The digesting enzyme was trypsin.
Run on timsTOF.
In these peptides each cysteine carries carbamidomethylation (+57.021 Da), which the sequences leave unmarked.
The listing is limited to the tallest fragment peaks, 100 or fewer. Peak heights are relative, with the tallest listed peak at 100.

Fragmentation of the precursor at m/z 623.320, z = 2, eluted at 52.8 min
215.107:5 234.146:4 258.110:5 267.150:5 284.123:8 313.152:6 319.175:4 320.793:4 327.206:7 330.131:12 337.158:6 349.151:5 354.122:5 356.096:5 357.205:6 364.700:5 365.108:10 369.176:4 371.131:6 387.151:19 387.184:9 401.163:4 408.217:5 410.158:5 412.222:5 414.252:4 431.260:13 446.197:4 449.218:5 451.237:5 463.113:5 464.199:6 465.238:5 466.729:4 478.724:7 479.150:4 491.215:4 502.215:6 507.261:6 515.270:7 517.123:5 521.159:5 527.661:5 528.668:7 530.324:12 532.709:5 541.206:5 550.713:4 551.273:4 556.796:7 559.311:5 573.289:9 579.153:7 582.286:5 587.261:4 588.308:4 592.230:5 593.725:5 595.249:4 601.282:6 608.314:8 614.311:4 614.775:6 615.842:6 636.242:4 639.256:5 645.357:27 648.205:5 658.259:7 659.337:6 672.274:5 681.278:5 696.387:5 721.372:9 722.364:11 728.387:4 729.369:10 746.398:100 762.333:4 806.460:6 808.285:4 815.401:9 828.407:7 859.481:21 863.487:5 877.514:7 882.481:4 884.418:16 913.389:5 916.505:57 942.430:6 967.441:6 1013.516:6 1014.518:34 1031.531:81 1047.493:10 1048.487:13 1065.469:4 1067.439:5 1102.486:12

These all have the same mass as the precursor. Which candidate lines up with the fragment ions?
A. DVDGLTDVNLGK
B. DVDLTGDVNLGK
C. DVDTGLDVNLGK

Choose A, DVDGLTDVNLGK. The number of matched b and y ions is 10 for A, 7 for B and 7 for C.

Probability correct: 99%
Fragment ions:
- 746.398: y7
- 1031.531: y10
- 916.505: y9
- 1014.518: y10-17
- 645.357: y6
- 859.481: y8
- 387.151: b4
- 431.260: y4
- 530.324: y5
- 330.131: b3
- 729.369: y7-17
- 387.184: int. DGLT
- 573.289: a6
- 556.796: y11-18^2
- 507.261: y10-18^2
- 601.282: b6
- 1013.516: y10-18
- 364.700: y7-18^2
- 728.387: y7-18
- 614.311: prec-18^2